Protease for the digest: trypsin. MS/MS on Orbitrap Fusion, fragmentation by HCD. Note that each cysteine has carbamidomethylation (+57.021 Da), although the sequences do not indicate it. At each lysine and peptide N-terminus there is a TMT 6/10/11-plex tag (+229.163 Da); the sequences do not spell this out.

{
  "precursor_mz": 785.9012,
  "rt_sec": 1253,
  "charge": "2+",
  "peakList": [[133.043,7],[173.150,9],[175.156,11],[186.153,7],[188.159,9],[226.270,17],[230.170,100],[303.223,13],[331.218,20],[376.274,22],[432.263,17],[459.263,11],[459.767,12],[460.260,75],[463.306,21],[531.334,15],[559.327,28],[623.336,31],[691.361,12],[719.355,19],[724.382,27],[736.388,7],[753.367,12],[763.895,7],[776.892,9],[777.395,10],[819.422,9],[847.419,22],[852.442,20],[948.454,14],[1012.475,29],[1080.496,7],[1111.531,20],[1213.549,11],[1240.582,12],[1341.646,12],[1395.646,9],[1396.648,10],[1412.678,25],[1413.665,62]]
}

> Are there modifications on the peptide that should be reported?
No, nothing to report.

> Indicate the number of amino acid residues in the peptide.
Its length is 9 residues.

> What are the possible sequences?
TEVCQTCSK (almost certain)

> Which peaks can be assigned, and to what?
immonium C(cam) at 133.043; whole tag at 230.170; a1+ at 303.223; b1+ at 331.218; y1+ at 376.274; a2+ at 432.263; b2+ at 460.260; y2+ at 463.306; a3+ at 531.334; b3+ at 559.327; y3+ at 623.336; a4+ at 691.361; b4+ at 719.355; y4+ at 724.382; precursor-H2O++ at 776.892; precursor-NH3++ at 777.395; a5+ at 819.422; b5+ at 847.419; y5+ at 852.442; b6+ at 948.454; y6+ at 1012.475; y7+ at 1111.531; y8+ at 1240.582

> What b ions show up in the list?
b1, b2, b3, b4, b5 and b6.